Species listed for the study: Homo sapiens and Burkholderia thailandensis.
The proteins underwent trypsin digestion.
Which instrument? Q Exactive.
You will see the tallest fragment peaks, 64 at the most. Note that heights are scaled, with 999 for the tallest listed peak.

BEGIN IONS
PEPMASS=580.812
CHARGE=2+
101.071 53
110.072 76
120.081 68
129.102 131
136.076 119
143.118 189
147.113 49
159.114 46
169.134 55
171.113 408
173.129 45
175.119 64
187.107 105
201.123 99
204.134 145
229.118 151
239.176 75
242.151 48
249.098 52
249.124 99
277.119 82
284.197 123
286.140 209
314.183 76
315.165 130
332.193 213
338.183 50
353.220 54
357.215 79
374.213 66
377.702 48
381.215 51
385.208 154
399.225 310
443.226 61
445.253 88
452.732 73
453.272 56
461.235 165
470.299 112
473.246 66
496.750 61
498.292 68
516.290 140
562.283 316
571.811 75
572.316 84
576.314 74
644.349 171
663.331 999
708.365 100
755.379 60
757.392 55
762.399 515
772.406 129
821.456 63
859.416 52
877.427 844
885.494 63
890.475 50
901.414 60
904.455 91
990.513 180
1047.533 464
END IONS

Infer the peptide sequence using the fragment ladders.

Precursor record: m/z 580.812 | charge 2+ | neutral mass 1159.609 Da.

y series (read from the C-terminus; start 19.018, water plus a proton):
y1 147.113: +128.095 = K
y2 204.134: +57.021 = G
y3 332.193: +128.059 = Q
y4 461.235: +129.042 = E
y5 562.283: +101.048 = T
y6 663.331: +101.048 = T
y7 762.399: +99.068 = V
y8 877.427: +115.028 = D
y9 990.513: +113.086 = L/I
y10 1047.533: +57.020 = G
Final y -> MH+: 113.08 = L/I

b series (read from the N-terminus; start 1.007, a proton):
b2 171.113: +170.106 = maybe A + V, or G + L/I; order not shown
b3 284.197: +113.084 = L/I
b4 399.225: +115.028 = D
b5 498.292: +99.067 = V

Calculated mass 1159.608 Da; matched peptide LGLDVTTEQGK. The ladders do not distinguish L from I.

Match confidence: 0.99
Labelled peaks: 101.071 = imm(Q), 129.102 = y1-H2O, 143.118 = a2, 147.113 = y1, 171.113 = b2, 173.129 = internal-VT-CO, 187.107 = y2-NH3, 201.123 = internal-VT, 204.134 = y2, 229.118 = internal-LD, 284.197 = b3, 286.140 = internal-GLD, 314.183 = y3-H2O, 315.165 = y3-NH3, 332.193 = y3, 381.215 = b4-H2O, 385.208 = internal-GLDV, 399.225 = b4, 443.226 = y4-H2O, 461.235 = y4, 470.299 = a5, 498.292 = b5, 562.283 = y5, 571.811 = prec-H2O++, 572.316 = prec-H2O++ M+1, 663.331 = y6, 762.399 = y7, 859.416 = y8-H2O, 877.427 = y8, 990.513 = y9, 1047.533 = y10